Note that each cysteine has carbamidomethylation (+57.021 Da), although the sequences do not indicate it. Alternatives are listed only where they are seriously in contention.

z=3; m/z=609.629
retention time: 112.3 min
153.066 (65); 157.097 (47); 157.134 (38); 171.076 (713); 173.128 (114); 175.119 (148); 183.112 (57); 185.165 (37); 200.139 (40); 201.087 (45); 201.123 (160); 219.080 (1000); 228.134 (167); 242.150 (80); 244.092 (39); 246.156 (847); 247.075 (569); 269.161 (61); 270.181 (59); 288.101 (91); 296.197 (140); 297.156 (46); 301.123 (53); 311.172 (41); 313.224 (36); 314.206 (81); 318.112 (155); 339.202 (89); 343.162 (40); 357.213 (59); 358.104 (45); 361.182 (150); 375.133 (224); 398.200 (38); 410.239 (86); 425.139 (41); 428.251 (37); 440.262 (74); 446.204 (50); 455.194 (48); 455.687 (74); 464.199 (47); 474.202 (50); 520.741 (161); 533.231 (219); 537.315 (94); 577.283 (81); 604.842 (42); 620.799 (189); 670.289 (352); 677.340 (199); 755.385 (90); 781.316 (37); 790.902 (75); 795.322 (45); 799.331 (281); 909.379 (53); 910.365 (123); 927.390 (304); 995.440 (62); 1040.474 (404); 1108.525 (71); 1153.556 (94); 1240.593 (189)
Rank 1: DMAGVLSILQEHGDDAR
Chance of being right: 99%
Modified residues: none | Calculated mass: 1825.8629 Da | Bond coverage: 14 of 16 | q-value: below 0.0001 | Taxon: Ruegeria pomeroyi
Peaks accounted for: internal GV at 157.10; internal LS-28 at 173.13; y1 at 175.12; internal LS-18 at 183.11; internal LS at 201.12; a2 at 219.08; internal AGV at 228.13; internal LQ at 242.15; y2 at 246.16; b2 at 247.08; internal GVL at 270.18; internal LSI-18 at 296.20; internal LSI at 314.21; b3 at 318.11; internal GVLS at 357.21; y3 at 361.18; b4 at 375.13; internal HGDD at 425.14; a5 at 446.20; y8-18(2+) at 455.19; y8-17(2+) at 455.69; y8(2+) at 464.20; b5 at 474.20; y9(2+) at 520.74; y5 at 533.23; y10(2+) at 577.28; y11(2+) at 620.80; y6 at 670.29; y12(2+) at 677.34; y14(2+) at 755.39; y7-18 at 781.32; y15(2+) at 790.90; y7 at 799.33; y8-18 at 909.38; y8-17 at 910.37; y8 at 927.39; y9 at 1040.47; y10 at 1153.56; y11 at 1240.59

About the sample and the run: Species listed for the study: Alteromonas macleodii and Ruegeria pomeroyi DSS-3. The sample: strain: DSS-3; material: cells; medium: glucose + acetate. Protease used: trypsin. The instrument was Orbitrap Fusion.